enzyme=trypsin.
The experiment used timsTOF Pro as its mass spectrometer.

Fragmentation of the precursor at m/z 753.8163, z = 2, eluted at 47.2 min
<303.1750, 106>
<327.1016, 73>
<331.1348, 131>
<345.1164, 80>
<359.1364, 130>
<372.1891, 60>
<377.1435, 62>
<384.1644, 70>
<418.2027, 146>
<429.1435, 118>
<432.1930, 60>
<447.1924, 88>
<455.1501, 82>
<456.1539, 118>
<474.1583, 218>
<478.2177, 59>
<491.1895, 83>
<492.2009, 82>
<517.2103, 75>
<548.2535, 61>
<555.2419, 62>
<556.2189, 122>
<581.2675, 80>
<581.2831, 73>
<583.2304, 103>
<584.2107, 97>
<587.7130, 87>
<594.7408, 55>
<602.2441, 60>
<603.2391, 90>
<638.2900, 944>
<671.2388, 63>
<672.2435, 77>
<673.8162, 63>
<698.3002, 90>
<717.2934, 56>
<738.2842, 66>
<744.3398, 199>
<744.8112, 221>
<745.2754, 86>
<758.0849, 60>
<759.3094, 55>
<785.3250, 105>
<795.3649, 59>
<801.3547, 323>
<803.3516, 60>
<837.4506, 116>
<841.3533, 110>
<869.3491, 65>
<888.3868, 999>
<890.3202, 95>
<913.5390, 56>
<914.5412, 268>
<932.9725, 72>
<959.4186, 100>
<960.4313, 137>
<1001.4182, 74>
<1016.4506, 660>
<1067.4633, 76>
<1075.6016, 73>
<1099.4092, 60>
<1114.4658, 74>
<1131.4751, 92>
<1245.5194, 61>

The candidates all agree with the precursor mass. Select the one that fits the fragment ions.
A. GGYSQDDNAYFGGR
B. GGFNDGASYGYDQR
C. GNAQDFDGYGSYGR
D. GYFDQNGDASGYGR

B fits best.

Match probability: 99%
Ions assigned: 303.18 (y2+); 418.20 (y3+); 581.27 (y4+); 638.29 (y5+); 801.35 (y6+); 888.39 (y7+); 959.42 (y8+); 1016.45 (y9+); 1131.48 (y10+); 1245.52 (y11+); 491.19 (b5+); 869.35 (b9+); 1114.47 (y10-NH3+); 359.14 (b4-NH3+); 474.16 (b5-NH3+); 841.35 (a9+); 744.81 (precursor-H2O++); 377.14 (FND internal)